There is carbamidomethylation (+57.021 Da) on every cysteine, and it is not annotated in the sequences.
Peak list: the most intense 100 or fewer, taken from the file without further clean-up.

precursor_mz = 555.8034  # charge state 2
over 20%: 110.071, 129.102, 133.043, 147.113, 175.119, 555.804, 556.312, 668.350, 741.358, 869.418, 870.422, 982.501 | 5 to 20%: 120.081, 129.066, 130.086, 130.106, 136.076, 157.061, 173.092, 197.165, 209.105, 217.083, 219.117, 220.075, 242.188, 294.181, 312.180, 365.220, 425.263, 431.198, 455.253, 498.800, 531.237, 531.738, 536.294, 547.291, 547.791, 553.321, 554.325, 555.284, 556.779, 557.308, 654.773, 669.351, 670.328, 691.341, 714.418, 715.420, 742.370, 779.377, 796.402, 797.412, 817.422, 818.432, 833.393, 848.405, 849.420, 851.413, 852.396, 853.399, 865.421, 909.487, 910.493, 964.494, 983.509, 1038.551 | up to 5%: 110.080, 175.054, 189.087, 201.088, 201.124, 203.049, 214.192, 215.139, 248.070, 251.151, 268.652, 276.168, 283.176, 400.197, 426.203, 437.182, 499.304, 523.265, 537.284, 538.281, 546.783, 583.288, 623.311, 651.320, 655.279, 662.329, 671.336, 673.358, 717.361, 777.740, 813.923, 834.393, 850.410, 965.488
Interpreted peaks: [(120.08, "immonium F"), (129.10, "y_1-H2O"), (130.09, "y_1-NH3"), (130.11, "y_1-H2O M+1"), (147.11, "y_1"), (214.19, "a_2"), (242.19, "b_2"), (294.18, "y_2"), (365.22, "y_3"), (426.20, "y_8-H2O^2"), (437.18, "int(SMAF)"), (547.29, "p-NH3^2"), (547.79, "p-NH3^2 M+1"), (555.80, "p^2"), (583.29, "y_5"), (670.33, "y_6"), (671.34, "y_6 M+1"), (741.36, "y_7"), (817.42, "b_8"), (818.43, "b_8 M+1"), (851.41, "y_8-H2O"), (852.40, "y_8-NH3"), (853.40, "y_8-NH3 M+1"), (869.42, "y_8"), (870.42, "y_8 M+1"), (964.49, "b_9"), (982.50, "y_9"), (983.51, "y_9 M+1")]
Proposed peptides:
1) KIQASSMAFK (99%)
Modified residues: none
Chemical formula: C49H83N13O14S
Monoisotopic mass: 1109.5903 Da
Precursor error: +1.7 ppm
Cleavages seen: 8 of 9
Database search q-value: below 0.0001
Protein: Transgelin-2 (Tagln2, Q9WVA4)
Location: 79-88
Precursor neutral mass: 1109.592 Da
Order not fixed by the main ion series: S6-M7

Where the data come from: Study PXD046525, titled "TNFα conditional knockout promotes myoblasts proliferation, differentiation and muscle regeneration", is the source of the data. Organism: Mus musculus. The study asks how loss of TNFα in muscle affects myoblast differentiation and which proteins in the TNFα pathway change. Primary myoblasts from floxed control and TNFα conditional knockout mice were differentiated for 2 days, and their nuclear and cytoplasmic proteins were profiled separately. Protein digestion was performed with trypsin. Spectra from Orbitrap Exploris 480, fragmentation method HCD.